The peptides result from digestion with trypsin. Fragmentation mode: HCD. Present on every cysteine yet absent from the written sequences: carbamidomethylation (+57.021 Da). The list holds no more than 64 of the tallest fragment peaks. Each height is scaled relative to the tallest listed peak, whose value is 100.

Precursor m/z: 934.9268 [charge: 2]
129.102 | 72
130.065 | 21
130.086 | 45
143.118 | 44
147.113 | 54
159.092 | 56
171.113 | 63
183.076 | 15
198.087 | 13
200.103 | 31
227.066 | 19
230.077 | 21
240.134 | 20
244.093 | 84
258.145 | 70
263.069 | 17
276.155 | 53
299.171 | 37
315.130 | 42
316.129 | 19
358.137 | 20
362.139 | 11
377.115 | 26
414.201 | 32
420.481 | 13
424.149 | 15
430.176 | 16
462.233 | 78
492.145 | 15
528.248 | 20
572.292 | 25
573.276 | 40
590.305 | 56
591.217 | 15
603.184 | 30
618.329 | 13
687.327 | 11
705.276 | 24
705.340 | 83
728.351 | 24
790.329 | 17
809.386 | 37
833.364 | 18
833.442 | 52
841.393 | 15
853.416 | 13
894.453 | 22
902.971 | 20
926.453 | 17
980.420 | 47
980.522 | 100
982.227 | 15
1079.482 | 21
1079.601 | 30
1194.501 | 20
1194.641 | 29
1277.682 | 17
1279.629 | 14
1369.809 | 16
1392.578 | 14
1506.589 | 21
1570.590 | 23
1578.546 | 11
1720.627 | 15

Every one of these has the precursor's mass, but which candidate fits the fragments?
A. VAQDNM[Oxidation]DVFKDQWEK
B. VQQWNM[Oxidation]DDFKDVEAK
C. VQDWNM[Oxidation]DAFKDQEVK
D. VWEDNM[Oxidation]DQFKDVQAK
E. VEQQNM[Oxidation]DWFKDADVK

A, peptide VAQDNM[Oxidation]DVFKDQWEK. Ion matches (b and y): 6 for A, 1 for B, 2 for C, 1 for D and 2 for E.

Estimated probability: 99%
Matched peaks: 147.11 [y_1 +K], 276.16 [y_2 +E], 462.23 [y_3 +W], 171.11 [b_2 +VA], 299.17 [b_3 +Q], 414.20 [b_4 +D], 129.10 [y_1-H2O], 130.09 [y_1-NH3], 258.15 [y_2-H2O], 143.12 [a_2], 315.13 [int AQD], 358.14 [int QDN], 362.14 [int M[Oxidation]DV], 377.12 [int DNM[Oxidation]], 159.09 [immonium W]